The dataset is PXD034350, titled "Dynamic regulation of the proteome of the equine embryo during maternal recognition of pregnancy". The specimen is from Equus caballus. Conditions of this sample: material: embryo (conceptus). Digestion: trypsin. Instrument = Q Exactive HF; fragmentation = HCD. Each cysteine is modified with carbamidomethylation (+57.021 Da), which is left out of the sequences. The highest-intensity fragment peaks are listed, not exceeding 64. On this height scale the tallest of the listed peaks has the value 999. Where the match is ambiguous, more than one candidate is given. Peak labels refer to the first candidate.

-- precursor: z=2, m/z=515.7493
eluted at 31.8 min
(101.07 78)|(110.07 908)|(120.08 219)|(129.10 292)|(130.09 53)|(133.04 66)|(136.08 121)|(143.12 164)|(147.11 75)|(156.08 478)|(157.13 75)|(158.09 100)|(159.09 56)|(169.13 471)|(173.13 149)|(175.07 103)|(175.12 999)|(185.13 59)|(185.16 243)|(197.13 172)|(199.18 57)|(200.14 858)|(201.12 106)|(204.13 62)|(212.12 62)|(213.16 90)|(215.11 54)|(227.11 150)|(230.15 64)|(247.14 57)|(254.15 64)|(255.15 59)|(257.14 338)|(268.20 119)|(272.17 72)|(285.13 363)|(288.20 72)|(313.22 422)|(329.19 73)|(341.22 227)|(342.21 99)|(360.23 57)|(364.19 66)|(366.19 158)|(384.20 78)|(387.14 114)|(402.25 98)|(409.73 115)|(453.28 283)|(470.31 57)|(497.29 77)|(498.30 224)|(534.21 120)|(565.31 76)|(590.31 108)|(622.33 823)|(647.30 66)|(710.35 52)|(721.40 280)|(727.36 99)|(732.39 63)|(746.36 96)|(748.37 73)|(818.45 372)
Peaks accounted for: y(1) +H 156.08 | y(2) +A 227.11 | y(3) +C 387.14 | y(4) +F 534.21 | y(5) +I 647.30 | y(6) +V 746.36 | b(2) +HF 285.13 | b(3) +V 384.20 | b(4) +I 497.29 | b(3)-H2O 366.19 | a(2) 257.14 | internal FVI 360.23 | H immonium 110.07 | F immonium 120.08 | C(cam) immonium 133.04
Hits: {"HFVIFCAH": "secure"}
Chemical formula: C49H67N13O10S
Intensity explained: 28%
Bond coverage: 6 of 7